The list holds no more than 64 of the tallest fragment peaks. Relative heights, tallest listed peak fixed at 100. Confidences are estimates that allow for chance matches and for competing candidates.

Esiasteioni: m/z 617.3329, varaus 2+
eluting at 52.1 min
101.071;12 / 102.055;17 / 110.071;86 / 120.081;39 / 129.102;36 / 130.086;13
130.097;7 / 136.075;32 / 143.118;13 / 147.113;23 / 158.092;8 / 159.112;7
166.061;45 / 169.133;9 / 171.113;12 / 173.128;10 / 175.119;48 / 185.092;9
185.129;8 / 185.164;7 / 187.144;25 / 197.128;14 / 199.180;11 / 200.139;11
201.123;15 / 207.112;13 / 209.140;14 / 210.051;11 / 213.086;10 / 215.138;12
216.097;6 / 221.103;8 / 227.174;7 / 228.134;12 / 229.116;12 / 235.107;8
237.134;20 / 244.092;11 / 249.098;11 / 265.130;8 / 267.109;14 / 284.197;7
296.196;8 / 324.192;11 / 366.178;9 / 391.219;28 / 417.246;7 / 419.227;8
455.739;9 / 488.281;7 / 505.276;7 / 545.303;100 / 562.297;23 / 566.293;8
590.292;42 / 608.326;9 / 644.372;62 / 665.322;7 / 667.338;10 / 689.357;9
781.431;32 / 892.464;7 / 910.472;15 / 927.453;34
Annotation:
m/z 175.119: y1
m/z 417.246: y3
m/z 488.281: y4
m/z 545.303: y5
m/z 644.372: y6
m/z 781.431: y7
m/z 391.219: y7^2+
m/z 910.472: y8
m/z 455.739: y8^2+
m/z 505.276: y9^2+
m/z 324.192: b3
m/z 590.292: b5
m/z 689.357: b6
m/z 158.092: y1-NH3
m/z 892.464: y8-H2O
m/z 207.112: b2-H2O
m/z 197.128: a2
m/z 296.196: a3
m/z 562.297: a5
m/z 608.326: parent-H2O^2+
m/z 185.129: int(AL)
m/z 201.123: int(VE-CO)
m/z 209.140: int(HV-CO)
m/z 228.134: int(VGA)
m/z 229.116: int(VE)
m/z 237.134: int(HV)
m/z 249.098: int(EH-H2O)
m/z 267.109: int(EH)
m/z 366.178: int(VEH)
m/z 101.071: imm(Q)
m/z 102.055: imm(E)
m/z 110.071: imm(H)
Leading candidate: [-17.0265]-QLVEHVGALER, almost certain
Modified residues: cyclisation to pyroglutamate on the N-terminus | Calculated monoisotopic mass: 1232.6513 Da | Error: -0.1 ppm | Explained intensity: 60% | Cleavages seen: 8 of 10 | Protein: RE72291p (GM130, Q8IGK8)

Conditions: Species: Drosophila melanogaster. Digestion of the proteins employed trypsin. Spectra were acquired by HCD fragmentation; the instrument was Q Exactive.